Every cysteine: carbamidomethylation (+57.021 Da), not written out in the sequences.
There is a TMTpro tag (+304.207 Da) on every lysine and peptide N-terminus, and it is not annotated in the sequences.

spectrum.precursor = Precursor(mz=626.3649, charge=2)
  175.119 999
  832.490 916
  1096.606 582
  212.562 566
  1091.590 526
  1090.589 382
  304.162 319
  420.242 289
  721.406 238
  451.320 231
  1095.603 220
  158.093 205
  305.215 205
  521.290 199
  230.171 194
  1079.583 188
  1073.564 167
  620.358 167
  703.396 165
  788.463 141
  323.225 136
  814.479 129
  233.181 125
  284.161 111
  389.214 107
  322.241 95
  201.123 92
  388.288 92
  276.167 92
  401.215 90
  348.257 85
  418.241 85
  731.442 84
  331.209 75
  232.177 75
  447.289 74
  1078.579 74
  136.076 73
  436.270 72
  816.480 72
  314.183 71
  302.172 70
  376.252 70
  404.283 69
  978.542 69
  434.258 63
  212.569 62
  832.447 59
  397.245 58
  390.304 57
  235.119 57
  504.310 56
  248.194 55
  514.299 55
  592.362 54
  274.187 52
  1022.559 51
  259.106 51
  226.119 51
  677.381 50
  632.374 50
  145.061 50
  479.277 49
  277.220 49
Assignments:
y1+	175.119
y8+	832.490
b1+	420.242
b4+	721.406
y1-NH3+	158.093
cleaved tag	305.215
b2+	521.290
b3+	620.358
b4-H2O+	703.396
y8-H2O+	814.479
internal TVT-H2O	284.161
internal TV	201.123
y4-NH3+	401.215
y4+	418.241
y7+	731.442
y3+	331.209
b5-H2O+	816.480
y3-NH3+	314.183
internal TVT	302.172
b7+	978.542
y5-NH3+	514.299
a3+	592.362
y2+	274.187
y6+	632.374
internal SG	145.061
Proposed peptide: DTVTISGVR
Confidence: confident
Calculated monoisotopic mass: 1250.7155 Da
Error: -0.2 ppm
Matched intensity: 45%
Backbone bonds with an ion: 8 of 8
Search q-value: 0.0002
From protein: Lipopolysaccharide-responsive and beige-like anchor protein (Lrba, A0A0G2JYR4)
Protein positions: 1067-1075
Taxon: Rattus norvegicus
Neutral mass: 1250.715 Da

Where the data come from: Organism of origin: Rattus norvegicus. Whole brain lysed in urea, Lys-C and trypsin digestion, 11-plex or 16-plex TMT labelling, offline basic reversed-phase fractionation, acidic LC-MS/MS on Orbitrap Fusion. Sample conditions: material: whole brain. Digestion enzyme: trypsin. Spectra from Orbitrap Fusion, fragmentation method HCD.